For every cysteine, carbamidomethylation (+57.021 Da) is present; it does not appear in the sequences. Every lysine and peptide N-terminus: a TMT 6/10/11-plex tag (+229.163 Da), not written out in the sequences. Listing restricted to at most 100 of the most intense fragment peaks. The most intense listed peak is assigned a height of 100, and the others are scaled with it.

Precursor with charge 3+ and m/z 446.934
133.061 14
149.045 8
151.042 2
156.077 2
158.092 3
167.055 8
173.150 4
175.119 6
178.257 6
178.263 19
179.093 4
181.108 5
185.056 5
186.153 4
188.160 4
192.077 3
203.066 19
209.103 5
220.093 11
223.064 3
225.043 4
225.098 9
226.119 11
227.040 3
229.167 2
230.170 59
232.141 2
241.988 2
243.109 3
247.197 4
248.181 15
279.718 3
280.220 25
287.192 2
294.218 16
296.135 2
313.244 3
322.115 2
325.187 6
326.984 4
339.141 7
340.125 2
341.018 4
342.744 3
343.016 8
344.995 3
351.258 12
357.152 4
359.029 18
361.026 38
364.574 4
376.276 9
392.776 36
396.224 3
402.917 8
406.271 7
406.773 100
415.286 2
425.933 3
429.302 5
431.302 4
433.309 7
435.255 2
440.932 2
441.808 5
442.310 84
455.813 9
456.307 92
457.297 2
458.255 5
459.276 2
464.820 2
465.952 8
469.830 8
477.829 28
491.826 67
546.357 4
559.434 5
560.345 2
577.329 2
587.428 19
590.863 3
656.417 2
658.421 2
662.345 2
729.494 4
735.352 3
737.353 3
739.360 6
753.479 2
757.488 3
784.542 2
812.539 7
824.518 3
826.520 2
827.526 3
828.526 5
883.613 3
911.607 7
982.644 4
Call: KPQVAHSN
How sure: 99%
Molecular formula: C53[13C]8H101N15[15N]2O16
Explained intensity: 45%
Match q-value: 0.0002
Stretches of unproven order: none
Fragment annotation: 406.773 b3++; 456.307 b4++; 491.826 b5++; 230.170 tag ion; 587.428 b1; 203.066 y2-NH3; 294.218 b1++; 133.061 y1; 220.093 y2; 911.607 b4; 339.141 y3-H2O; 812.539 b3; 325.187 int(PQV); 559.434 a1; 982.644 b5; 357.152 y3; 883.613 a4; 342.744 b2++; 396.224 int(PQVA); 784.542 a3; 440.932 precursor-H2O+++; 340.125 y3-NH3; 296.135 int(AHS)

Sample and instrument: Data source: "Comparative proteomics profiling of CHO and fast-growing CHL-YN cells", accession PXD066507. Sample organism: Cricetulus griseus. The study compares the proteomes of antibody-producing Chinese hamster lung (CHL-YN) cells, antibody-producing CHO-K1 cells and Chinese hamster lung tissue. The aim is to find which features of the fast-growing CHL-YN host come from the tissue and which are unique to the cell line. Biological triplicates of each group were TMT10plex-labelled, pooled and fractionated into 24 fractions, so each run holds all groups. Experimental condition: tmt channels: CHO-K1-IgG cells, CHL-YN-IgG cells, lung tissue (triplicates); fraction: 12. The enzyme used for digestion was trypsin. How were the spectra acquired? On Orbitrap Fusion Lumos, using HCD.